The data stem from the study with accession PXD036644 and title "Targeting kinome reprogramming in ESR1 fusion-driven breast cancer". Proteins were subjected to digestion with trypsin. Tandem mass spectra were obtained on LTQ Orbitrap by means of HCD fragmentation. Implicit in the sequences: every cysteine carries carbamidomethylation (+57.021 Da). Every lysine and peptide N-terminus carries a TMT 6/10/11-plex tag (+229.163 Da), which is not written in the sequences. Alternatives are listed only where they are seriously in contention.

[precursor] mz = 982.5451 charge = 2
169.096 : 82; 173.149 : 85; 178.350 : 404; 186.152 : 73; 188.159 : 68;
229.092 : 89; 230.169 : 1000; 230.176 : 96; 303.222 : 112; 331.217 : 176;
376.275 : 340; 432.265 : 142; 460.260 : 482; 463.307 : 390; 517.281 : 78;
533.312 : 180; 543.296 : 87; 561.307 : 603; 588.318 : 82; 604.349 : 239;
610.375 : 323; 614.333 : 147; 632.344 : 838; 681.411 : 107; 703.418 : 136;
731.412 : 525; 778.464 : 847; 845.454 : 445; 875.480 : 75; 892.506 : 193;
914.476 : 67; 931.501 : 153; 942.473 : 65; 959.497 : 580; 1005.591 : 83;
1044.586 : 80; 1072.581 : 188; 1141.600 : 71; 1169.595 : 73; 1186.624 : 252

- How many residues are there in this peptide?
  Residues: 14.

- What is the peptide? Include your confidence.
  {"TETAVNNLNPAFSK": "confident, 99%"}

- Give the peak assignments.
  169.096 [internal-PA], 229.092 [internal-NN], 230.169 [cleaved tag], 303.222 [a1], 331.217 [b1], 376.275 [y1], 432.265 [a2], 460.260 [b2], 463.307 [y2], 533.312 [a3], 543.296 [b3-H2O], 561.307 [b3], 604.349 [a4], 610.375 [y3], 614.333 [b4-H2O], 632.344 [b4], 681.411 [y4], 703.418 [a5], 731.412 [b5], 778.464 [y5], 845.454 [b6], 875.480 [y6-NH3], 892.506 [y6], 931.501 [a7], 942.473 [b7-NH3], 959.497 [b7], 1005.591 [y7], 1044.586 [a8], 1072.581 [b8], 1169.595 [b9-NH3], 1186.624 [b9]

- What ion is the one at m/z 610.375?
  The peak at m/z 610.375 is the ion y3, which here means the last 3 residues (FSK), charge 1+.

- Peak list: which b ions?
  b1, b2, b3, b4, b5, b6, b7, b8 and b9.

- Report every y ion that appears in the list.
  y1, y2, y3, y4, y5, y6 and y7.